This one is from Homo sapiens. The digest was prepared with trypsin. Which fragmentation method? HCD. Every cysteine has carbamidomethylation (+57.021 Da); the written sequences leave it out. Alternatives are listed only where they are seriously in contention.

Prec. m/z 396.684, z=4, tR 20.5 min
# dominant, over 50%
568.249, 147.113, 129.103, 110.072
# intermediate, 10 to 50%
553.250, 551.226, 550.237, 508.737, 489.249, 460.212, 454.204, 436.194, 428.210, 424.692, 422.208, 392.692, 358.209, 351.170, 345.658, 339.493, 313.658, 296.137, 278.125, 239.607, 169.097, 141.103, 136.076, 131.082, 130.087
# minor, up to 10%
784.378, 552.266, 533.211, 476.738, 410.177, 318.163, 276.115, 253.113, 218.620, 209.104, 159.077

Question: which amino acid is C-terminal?
K, that is, lysine.

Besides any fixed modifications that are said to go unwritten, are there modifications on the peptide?
Yes, list oxidation on M15.

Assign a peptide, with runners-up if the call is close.
SAHGTNPASAHMAGM[Oxidation]K
Confidence in the match: firm, 98%

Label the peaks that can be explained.
H immonium: 110.072
y1-H2O: 129.103
b6: 568.249
y1: 147.113
b3: 296.137
y8++: 424.692
y6++: 345.658
y1-NH3: 130.087
b3-H2O: 278.125
b5: 454.204
y9++: 460.212
internal PA-CO: 141.103
y10+++: 339.493
y6-CH4SO++: 313.658
y4: 422.208
y8-CH4SO++: 392.692
y5: 553.250
y4-CH4SO: 358.209
b6-NH3: 551.226
internal PA: 169.097
b5-H2O: 436.194
y10++: 508.737
y5-CH4SO: 489.249
y3: 351.170
y9-CH4SO++: 428.210
a2: 131.082
b6-H2O: 550.237
b2: 159.077
internal HGTN: 410.177
internal AH: 209.104
b6-NH3++: 276.115
y10-CH4SO++: 476.738
y8-CH4SO: 784.378

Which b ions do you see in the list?
b2, b3, b5 and b6.

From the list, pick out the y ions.
y1, y3, y4, y5, y6, y8, y9 and y10.

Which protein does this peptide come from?
Glycine dehydrogenase (decarboxylating), mitochondrial (GLDC, P23378), residues 649 to 664.